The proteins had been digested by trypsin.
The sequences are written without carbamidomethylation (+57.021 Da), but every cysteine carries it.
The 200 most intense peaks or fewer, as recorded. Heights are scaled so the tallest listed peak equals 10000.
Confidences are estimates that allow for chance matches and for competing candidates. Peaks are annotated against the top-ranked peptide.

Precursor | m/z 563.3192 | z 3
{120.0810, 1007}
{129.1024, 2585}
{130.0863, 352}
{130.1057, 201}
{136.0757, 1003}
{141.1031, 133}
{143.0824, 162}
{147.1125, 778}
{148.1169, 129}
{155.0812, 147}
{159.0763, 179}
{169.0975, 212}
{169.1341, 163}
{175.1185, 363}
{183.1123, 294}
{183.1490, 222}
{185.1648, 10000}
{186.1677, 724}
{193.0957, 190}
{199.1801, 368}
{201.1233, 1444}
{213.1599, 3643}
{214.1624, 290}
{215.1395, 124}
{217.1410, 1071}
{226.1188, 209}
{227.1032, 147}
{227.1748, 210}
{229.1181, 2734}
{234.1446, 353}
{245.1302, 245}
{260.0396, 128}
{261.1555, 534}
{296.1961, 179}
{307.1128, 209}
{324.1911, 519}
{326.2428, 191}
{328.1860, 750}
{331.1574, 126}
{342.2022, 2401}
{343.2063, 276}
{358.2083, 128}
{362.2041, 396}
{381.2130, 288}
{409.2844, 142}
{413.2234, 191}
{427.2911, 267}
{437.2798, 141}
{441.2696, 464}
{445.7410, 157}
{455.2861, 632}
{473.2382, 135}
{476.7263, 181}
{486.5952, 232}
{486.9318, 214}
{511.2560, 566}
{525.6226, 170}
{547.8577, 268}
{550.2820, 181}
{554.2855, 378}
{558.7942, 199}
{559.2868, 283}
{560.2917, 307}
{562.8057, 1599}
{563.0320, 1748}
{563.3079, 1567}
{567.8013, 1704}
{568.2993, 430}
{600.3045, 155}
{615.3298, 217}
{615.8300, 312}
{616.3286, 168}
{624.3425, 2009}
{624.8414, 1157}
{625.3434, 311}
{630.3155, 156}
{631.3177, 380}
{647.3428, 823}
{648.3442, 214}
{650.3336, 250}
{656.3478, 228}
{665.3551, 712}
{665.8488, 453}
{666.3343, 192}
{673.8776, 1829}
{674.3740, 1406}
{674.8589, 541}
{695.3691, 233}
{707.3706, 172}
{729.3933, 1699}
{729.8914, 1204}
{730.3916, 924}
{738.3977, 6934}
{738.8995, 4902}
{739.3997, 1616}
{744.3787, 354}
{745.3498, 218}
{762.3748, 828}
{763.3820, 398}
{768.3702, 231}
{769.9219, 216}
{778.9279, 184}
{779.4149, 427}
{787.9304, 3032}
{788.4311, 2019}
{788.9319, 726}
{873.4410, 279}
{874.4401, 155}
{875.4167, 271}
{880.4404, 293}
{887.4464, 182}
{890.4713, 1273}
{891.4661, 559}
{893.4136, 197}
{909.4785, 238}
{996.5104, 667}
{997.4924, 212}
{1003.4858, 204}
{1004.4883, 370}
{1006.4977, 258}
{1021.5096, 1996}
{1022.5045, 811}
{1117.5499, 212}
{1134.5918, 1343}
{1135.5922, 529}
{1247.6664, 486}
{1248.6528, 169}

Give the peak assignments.
147.11	y1
261.16	y2
362.20	y3
647.34	y5
762.37	y6
890.47	y7
445.74	y7^2+
1021.51	y8
511.26	y8^2+
1134.59	y9
567.80	y9^2+
1247.67	y10
624.34	y10^2+
673.88	y11^2+
738.40	y12^2+
787.93	y13^2+
525.62	y13^3+
213.16	b2
342.20	b3
441.27	b4
129.10	y1-H2O
130.09	y1-NH3
473.24	y4-H2O
630.32	y5-NH3
745.35	y6-NH3
873.44	y7-NH3
1004.49	y8-NH3
558.79	y9-H2O^2+
559.29	y9-NH3^2+
615.33	y10-H2O^2+
615.83	y10-NH3^2+
665.36	y11-NH3^2+
729.39	y12-H2O^2+
778.93	y13-H2O^2+
779.41	y13-NH3^2+
324.19	b3-H2O
185.16	a2
199.18	int(LL-CO)
201.12	int(VE-CO)
227.17	int(LL)
229.12	int(VE)
245.13	int(LM)
326.24	int(VLL)
328.19	int(VEV)
455.29	int(EVLL)
130.11	y1-H2O M+1
148.12	y1 M+1
186.17	a2 M+1
214.16	b2 M+1
343.21	b3 M+1
568.30	y9^2+ M+1
616.33	y10-NH3^2+ M+1
624.84	y10^2+ M+1
625.34	y10^2+ M+2
648.34	y5 M+1
674.37	y11^2+ M+1
729.89	y12-H2O^2+ M+1
730.39	y12-H2O^2+ M+2
738.90	y12^2+ M+1
739.40	y12^2+ M+2
763.38	y6 M+1
788.43	y13^2+ M+1
788.93	y13^2+ M+2
874.44	y7-NH3 M+1
1022.50	y8 M+1
1135.59	y9 M+1

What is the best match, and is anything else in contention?
IVEVLLMKDRETNK (prob. 99%)